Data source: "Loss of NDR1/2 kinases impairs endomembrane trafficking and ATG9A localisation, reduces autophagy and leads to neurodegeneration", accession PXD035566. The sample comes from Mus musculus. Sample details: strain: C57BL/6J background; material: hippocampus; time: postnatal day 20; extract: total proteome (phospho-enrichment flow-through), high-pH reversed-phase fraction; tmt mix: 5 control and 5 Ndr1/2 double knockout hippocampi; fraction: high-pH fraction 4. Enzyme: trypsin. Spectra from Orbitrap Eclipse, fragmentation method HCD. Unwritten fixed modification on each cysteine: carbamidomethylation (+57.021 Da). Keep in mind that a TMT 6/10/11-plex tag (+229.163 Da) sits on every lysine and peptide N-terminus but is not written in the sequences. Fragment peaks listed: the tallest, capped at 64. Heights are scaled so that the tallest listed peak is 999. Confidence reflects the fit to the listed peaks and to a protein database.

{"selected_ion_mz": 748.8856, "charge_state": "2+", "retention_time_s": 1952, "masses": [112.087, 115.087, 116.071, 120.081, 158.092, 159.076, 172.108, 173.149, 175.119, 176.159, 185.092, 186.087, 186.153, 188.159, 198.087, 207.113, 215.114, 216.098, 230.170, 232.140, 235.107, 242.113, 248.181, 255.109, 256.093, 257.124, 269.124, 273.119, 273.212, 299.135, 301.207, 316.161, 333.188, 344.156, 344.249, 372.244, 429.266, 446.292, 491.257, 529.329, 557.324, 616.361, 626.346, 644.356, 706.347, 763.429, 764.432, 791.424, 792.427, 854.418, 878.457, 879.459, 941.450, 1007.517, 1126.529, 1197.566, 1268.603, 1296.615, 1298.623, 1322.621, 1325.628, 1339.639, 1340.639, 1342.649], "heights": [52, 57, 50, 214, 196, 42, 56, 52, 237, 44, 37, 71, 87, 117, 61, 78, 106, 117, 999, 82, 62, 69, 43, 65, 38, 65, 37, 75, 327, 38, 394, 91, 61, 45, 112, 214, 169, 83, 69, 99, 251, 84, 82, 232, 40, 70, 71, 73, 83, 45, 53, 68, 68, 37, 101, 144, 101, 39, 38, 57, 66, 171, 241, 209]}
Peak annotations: 112.087 imm. R-NH3, 120.081 imm. F, 158.092 y1-NH3, 159.076 int(GT), 175.119 y1, 186.087 int(GQ), 198.087 int(QS-H2O), 207.113 int(SF-CO), 215.114 y2-NH3, 216.098 int(QS), 230.170 intact tag, 232.140 y2, 235.107 int(SF), 255.109 int(GQS-H2O), 257.124 int(AGQ), 273.119 int(GQS), 273.212 a1, 301.207 b1, 316.161 y3-NH3, 333.188 y3, 344.156 int(AGQS), 344.249 a2, 372.244 b2, 429.266 b3, 491.257 y5, 529.329 a4, 557.324 b4, 616.361 a5, 626.346 b5-H2O, 644.356 b5, 706.347 y7, 763.429 a6, 791.424 b6, 878.457 b7
Match: AAGQSFSQGTTGR
Probability: 0.99
Also possible: none
Error: -1.0 ppm | Measured neutral mass: 1495.757 Da | Order not shown by the fragments: G9-T10